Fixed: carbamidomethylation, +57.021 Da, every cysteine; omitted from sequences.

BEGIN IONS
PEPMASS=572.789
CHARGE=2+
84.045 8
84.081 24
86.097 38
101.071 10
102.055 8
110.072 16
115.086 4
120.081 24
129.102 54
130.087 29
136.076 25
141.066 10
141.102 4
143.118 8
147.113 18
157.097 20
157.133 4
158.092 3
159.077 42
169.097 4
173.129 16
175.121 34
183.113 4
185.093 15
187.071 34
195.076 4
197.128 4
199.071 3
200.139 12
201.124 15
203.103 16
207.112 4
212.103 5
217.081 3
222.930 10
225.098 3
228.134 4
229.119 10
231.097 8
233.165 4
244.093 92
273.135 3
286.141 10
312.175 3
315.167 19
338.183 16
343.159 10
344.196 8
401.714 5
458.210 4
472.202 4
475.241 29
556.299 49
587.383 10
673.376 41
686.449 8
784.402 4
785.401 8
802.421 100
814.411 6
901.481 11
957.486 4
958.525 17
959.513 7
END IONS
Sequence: DAGVEVVHYR [99%]
Modifications: none | Chemical formula: C50H77N15O16 | Matched intensity: 66% | Bonds covered: 7 of 9 | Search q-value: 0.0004 | Taxon: Verticillium dahliae | Precursor neutral mass: 1143.563 Da
What each peak is: 175.121 -> y1+ +R, 338.183 -> y2+ +Y, 475.241 -> y3+ +H, 673.376 -> y5+ +VV, 802.421 -> y6+ +E, 401.714 -> y6++, 901.481 -> y7+ +V, 187.071 -> b2+ +DA, 244.093 -> b3+ +G, 343.159 -> b4+ +V, 472.202 -> b5+ +E, 158.092 -> y1-NH3+, 458.210 -> y3-NH3+, 556.299 -> y4-H2O+, 784.402 -> y6-H2O+, 785.401 -> y6-NH3+, 159.077 -> a2+, 315.167 -> a4+, 129.102 -> GV-CO internal, 157.097 -> GV internal, 201.124 -> VE-CO internal, 228.134 -> AGV internal, 229.119 -> VE internal, 286.141 -> GVE internal, 84.045 -> imm E-H2O, 102.055 -> imm E, 110.072 -> imm H, 136.076 -> imm Y

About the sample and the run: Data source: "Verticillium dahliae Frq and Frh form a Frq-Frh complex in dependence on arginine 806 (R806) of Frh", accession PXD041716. Taxon: Verticillium dahliae JR2. Sample conditions: strain: JR2; material: mycelium; medium: simulated xylem medium; time: 2 days; extract: GFP pull-down eluate. Proteins were digested with trypsin. The instrument in this experiment was Q Exactive HF. Processing: isotope clusters collapsed and converted to charge 1; other peaks left as measured.